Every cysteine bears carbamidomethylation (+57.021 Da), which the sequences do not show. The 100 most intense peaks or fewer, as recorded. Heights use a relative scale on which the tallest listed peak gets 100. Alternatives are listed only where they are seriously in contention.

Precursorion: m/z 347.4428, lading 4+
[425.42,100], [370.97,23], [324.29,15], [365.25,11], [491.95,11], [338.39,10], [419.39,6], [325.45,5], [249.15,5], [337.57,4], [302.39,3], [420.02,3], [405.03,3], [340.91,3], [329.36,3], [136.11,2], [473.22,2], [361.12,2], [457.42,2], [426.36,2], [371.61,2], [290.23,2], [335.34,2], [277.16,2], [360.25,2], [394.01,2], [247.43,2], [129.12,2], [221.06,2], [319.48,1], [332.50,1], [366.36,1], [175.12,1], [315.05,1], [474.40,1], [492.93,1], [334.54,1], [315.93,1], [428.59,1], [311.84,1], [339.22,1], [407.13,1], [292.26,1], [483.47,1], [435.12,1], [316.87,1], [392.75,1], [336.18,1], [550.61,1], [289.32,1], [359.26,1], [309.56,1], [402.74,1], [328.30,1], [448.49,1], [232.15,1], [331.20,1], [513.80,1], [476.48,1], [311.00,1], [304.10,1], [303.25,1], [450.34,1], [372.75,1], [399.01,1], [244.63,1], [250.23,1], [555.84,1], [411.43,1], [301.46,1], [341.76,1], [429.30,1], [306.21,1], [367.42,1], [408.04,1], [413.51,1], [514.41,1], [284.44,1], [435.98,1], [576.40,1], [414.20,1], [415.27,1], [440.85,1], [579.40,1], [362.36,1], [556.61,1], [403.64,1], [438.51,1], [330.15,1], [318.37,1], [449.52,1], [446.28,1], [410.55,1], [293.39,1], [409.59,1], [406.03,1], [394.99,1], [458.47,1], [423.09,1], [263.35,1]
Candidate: FVLLMMDYVKK (20%); or FVLIMMDYVKK (20%)
The sequence fits with Ile and with Leu.
Measured neutral mass: 1385.742 Da
Fragment ions under the best match:
473.22 b4
425.42 b7(2+)
136.11 imm. Y

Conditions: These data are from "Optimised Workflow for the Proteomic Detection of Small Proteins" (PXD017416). The sample derives from Bacillus subtilis subsp. subtilis str. 168. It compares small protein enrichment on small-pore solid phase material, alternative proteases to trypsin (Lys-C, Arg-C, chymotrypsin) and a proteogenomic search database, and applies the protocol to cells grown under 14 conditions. Recorded for this sample: strain: 168 trp+; material: cells (intracellular proteins); extract: Arg-C digest; method: LTQ Orbitrap Elite, CID. Proteins were cut into peptides with trypsin. Fragmentation mode: CID. Fragment tolerance: 0.5 m/z.